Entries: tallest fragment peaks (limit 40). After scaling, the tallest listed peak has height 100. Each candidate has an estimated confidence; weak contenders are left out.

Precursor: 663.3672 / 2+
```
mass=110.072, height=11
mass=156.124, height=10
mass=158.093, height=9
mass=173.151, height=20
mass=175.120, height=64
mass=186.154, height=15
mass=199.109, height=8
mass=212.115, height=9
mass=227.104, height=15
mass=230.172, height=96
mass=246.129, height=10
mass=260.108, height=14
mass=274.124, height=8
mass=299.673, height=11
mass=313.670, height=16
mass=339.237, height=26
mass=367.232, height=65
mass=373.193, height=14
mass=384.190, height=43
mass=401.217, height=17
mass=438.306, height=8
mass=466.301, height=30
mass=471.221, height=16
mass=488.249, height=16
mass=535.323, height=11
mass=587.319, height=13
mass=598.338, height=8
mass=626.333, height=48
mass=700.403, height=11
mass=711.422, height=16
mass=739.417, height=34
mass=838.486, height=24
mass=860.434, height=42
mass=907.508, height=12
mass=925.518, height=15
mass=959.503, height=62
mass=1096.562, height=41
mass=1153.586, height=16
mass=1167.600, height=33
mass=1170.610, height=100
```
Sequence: (+229.16)-HVC(+57.02)IVSPER
Certainty: high
Chemical formula: C54[13C]4H97N16[15N]O16S | Calculated mass: 1324.7124 Da | Bond coverage: 7 of 8 | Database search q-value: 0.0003 | Taxon: Desulfitobacterium hafniense | Neutral mass: 1324.720 Da | Peptide ends: one end was not made by the enzyme | Residues the ladder does not order: P7-E8
What each peak is:
110.07: immonium H
158.09: y1-NH3
175.12: y1
199.11: internal-PE-CO
227.10: internal-PE
230.17: whole tag
246.13: internal-C(+57.02)I-CO
260.11: internal-VC(+57.02)
274.12: internal-C(+57.02)I
339.24: a1
367.23: b1
373.19: internal-VC(+57.02)I
384.19: y3-NH3
401.22: y3
438.31: a2
466.30: b2
471.22: y4-NH3
488.25: y4
587.32: y5
598.34: a3
626.33: b3
700.40: y6
711.42: a4
739.42: b4
838.49: b5
860.43: y7
907.51: b6-H2O
925.52: b6
959.50: y8

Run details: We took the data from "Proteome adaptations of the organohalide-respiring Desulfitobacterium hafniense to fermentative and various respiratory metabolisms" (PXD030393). organism=Desulfitobacterium hafniense DCB-2. Digestion of the proteins employed trypsin. Which instrument and fragmentation? Orbitrap Fusion Lumos and HCD.